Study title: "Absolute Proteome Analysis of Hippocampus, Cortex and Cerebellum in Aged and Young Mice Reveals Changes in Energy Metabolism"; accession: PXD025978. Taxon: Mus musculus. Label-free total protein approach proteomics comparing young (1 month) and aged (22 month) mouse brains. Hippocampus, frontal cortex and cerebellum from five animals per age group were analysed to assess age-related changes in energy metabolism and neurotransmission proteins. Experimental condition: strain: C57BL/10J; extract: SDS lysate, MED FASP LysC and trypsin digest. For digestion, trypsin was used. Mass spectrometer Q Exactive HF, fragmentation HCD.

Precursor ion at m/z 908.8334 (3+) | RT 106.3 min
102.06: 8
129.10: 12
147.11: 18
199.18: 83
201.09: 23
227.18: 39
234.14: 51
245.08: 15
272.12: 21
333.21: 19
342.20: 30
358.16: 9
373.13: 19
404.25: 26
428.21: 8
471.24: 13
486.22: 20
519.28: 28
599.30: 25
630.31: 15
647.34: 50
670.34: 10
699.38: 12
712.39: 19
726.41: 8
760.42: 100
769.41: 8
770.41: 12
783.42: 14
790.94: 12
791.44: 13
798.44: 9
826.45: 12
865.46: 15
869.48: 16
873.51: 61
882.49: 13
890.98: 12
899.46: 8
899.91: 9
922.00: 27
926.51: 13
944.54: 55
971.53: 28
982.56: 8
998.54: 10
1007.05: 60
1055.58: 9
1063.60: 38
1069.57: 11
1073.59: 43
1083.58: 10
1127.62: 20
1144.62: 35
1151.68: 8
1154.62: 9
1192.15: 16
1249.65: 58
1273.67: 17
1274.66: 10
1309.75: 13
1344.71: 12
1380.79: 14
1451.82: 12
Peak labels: 147.11: y1 +K; 234.14: y2 +S; 333.21: y3 +V; 404.25: y4 +A; 519.28: y5 +D; 647.34: y6 +Q; 760.42: y7 +L; 873.51: y8 +I; 944.54: y9 +A; 1073.59: y10 +E; 1144.62: y11 +A; 1273.67: y12 +E; 1344.71: y13 +A; 865.46: y17^2; 922.00: y18^2 +L; 971.53: y19^2 +V; 1007.05: y20^2 +A; 1063.60: y21^2 +L; 1127.62: y22^2 +Q; 1192.15: y23^2 +E; 1249.65: y24^2 +D; 227.18: b2 +LL; 342.20: b3 +D; 471.24: b4 +E; 599.30: b5 +Q; 712.39: b6 +L; 783.42: b7 +A; 882.49: b8 +V; 1151.68: b10 +LR; 1309.75: b12 +SA; 1380.79: b13 +A; 1451.82: b14 +A; 726.41: b14^2; 790.94: b15^2 +E; 826.45: b16^2 +A; 890.98: b17^2 +E; 129.10: y1-18; 630.31: y6-17; 1055.58: y10-18; 998.54: y20-17^2; 199.18: a2; 201.09: internal AE; 245.08: internal DE; 272.12: internal AAE; 358.16: internal LDE; 373.13: internal DEQ; 486.22: internal LDEQ; 102.06: immonium E; 791.44: b15^2 13C
Match: LLDEQLAVLRSAAAEAEAILQDAVSK, very high, 99%
Modifications: none | Precursor error: +2.9 ppm | Protein: Huntingtin-interacting protein 1-related protein (Hip1r, Q9JKY5) | Location: 616-641 | Species: Mus musculus | Neutral mass: 2723.478 Da | Stretches of unproven order: S11-A12